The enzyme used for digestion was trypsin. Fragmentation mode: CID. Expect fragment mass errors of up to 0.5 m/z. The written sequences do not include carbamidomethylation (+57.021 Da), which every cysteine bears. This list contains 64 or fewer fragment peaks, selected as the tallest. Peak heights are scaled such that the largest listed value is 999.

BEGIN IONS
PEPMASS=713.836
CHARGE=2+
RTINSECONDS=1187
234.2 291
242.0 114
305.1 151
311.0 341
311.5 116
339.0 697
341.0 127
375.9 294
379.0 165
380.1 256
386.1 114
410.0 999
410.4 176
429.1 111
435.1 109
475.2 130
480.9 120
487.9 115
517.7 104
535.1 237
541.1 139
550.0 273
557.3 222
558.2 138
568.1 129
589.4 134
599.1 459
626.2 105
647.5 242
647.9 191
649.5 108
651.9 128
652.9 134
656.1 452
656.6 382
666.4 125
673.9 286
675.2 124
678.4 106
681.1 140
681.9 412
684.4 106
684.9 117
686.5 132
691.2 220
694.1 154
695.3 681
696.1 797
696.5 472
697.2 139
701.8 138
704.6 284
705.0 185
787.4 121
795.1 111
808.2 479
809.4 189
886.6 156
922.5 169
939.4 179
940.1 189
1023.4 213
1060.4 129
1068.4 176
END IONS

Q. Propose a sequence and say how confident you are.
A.
1. DDKEMPAVHEQK: 99%

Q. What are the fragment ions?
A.
808.2  y7
599.1  y10^2+
656.6  y11^2+
1023.4  b9
705.0  precursor-H2O^2+
939.4  y8
1068.4  y9
886.6  b8
541.1  y4
341.0  b3-H2O
787.4  b7